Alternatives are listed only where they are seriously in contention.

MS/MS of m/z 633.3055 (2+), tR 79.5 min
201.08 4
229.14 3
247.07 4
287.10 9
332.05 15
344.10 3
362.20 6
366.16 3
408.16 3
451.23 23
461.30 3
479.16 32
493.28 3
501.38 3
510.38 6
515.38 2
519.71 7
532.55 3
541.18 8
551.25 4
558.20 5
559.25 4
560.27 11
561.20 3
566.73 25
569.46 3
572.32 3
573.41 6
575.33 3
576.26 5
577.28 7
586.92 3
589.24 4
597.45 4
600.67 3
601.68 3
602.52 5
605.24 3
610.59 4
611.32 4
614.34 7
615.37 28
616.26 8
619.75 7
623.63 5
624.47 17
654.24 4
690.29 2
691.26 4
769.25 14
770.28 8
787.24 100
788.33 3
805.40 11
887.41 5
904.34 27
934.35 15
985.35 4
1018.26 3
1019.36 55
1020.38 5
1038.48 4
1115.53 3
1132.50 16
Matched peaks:
247.07 → y2 +LD
362.20 → y3 +D
690.29 → y6 +DNV
787.24 → y7 +P
934.35 → y8 +F
332.05 → b3 +LAF
479.16 → b4 +F
576.26 → b5 +P
691.26 → b6 +D
805.40 → b7 +N
904.34 → b8 +V
1019.36 → b9 +D
1132.50 → b10 +L
344.10 → y3-H2O
769.25 → y7-H2O
887.41 → b8-NH3
1115.53 → b10-NH3
451.23 → a4
624.47 → parent-H2O²⁺
770.28 → y7-H2O iso1
1020.38 → b9 iso1
Proposed peptide: LAFFPDNVDLD
Chance of being right: 0.99
Modified residues: none | Chemical formula: C59H84N12O19 | Theoretical neutral mass: 1264.5976 Da | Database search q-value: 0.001

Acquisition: Enzyme used for proteolysis: trypsin. Instrument: LTQ Orbitrap Velos; fragmentation: CID. Fragment m/z values are accurate only to about 0.5.